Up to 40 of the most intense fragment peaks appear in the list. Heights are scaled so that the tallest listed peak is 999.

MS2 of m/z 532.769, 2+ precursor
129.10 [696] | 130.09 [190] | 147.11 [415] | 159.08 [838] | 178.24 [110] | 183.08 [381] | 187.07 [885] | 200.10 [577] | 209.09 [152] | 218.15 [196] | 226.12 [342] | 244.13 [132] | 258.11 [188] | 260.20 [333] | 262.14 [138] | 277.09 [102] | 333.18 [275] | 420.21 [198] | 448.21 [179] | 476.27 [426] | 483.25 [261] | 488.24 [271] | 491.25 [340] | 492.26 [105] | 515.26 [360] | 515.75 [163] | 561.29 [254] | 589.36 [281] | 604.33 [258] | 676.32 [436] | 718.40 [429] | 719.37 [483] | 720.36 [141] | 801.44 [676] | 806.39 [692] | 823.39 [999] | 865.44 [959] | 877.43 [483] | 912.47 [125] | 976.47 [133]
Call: AQM[Oxidation]ELSEIK
ID confidence: confident, 99%
Formula: C44H77N11O17S; Calculated mass: 1063.5220 Da; Share of listed intensity explained: 37%; Bonds covered: 5 of 8; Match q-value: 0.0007; From protein: Uncharacterized protein (I4F81_012116, A0ACC3CIN9); Residues: 175-183; Order taken from the database: A1-Q2, L5-E7
Matched peaks:
129.10 → y1-H2O
130.09 → y1-NH3
147.11 → y1
183.08 → b2-NH3
200.10 → b2
260.20 → y2
488.24 → y8-H2O 2+
589.36 → y5
718.40 → y6
801.44 → y7-CH4SO
865.44 → y7
976.47 → y8-NH3

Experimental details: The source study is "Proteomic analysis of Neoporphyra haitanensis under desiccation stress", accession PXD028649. Organism(s): Pyropia haitanensis. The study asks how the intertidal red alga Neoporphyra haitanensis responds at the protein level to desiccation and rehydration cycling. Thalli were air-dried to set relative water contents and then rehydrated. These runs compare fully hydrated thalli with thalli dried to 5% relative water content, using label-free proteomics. Sample conditions: material: thalli; treatment: desiccation to 5% relative water content. Protein digestion was performed with trypsin. Instrument: Orbitrap Fusion Lumos; fragmentation: HCD.